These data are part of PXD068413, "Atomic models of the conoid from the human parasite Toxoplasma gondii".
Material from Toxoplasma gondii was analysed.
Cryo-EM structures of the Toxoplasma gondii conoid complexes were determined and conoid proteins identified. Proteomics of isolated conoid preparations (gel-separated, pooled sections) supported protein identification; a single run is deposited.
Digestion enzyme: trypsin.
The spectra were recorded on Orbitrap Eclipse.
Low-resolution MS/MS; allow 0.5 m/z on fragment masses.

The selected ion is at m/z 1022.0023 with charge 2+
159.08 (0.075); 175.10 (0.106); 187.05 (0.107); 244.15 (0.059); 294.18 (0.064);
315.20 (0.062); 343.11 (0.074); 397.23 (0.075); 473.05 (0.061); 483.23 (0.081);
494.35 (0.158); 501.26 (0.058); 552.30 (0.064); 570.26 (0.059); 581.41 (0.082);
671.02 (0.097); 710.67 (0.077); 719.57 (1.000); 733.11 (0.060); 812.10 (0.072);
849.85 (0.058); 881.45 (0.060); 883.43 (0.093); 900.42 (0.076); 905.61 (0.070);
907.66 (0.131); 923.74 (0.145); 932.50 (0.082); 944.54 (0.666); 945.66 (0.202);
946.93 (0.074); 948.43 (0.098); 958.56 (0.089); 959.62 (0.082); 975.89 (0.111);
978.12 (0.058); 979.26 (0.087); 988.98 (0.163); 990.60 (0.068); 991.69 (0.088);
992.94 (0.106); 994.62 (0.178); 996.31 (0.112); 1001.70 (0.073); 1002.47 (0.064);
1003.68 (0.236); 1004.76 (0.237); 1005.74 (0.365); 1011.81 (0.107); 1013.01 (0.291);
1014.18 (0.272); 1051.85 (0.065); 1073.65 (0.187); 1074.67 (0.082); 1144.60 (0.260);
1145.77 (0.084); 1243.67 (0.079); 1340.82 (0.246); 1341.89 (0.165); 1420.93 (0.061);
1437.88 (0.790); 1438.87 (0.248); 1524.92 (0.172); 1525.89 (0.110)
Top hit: SVSSSASPPVAEPSTQNIER
Match confidence: 99%
Mods: none | Formula: C84H139N25O34 | Calculated monoisotopic mass: 2041.9916 Da | Cleavages seen: 8 of 19 | Source protein: Uncharacterized protein (TGME49_285140, S8F519) | Taxon: Toxoplasma gondii | Observed mass: 2041.990 Da | Residues the ladder does not order: S1-A6, P13-E19
Fragment annotation: 159.08: a2 | 175.10: y1 | 501.26: b6-H2O | 671.02: y12 2+ | 710.67: y13-H2O 2+ | 719.57: y13 2+ | 881.45: b10-H2O | 944.54: y8 | 945.66: y8 isotope | 1013.01: prec-H2O 2+ | 1073.65: y9 | 1074.67: y9 isotope | 1144.60: y10 | 1145.77: y10 isotope | 1243.67: y11 | 1340.82: y12 | 1341.89: y12 isotope | 1420.93: y13-NH3 | 1437.88: y13 | 1438.87: y13 isotope | 1524.92: y14 | 1525.89: y14 isotope